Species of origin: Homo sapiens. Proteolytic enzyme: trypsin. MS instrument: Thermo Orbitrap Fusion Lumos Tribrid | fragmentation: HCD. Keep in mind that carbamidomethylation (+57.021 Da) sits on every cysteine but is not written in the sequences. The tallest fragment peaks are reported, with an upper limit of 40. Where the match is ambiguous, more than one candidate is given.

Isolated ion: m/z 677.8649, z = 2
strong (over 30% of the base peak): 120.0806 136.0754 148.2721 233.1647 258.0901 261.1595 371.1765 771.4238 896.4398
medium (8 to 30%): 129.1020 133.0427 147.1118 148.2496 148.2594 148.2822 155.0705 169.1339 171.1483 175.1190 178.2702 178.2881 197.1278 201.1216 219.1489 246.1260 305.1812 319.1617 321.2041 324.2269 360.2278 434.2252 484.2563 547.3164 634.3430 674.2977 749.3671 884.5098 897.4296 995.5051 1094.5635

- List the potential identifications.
  IFVVFDSIESAK
P(correct): 0.99

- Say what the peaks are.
  120.0806: immonium F; 129.1020: y1-H2O; 147.1118: y1; 201.1216: y2-NH3; 233.1647: a2; 261.1595: b2; 305.1812: y3; 360.2278: b3; 434.2252: y4; 547.3164: y5; 634.3430: y6; 749.3671: y7; 896.4398: y8; 995.5051: y9; 1094.5635: y10

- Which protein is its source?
  Lupus La protein (SSB, P05455), residues 154 to 165.

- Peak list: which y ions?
  y1, y3, y4, y5, y6, y7, y8, y9 and y10.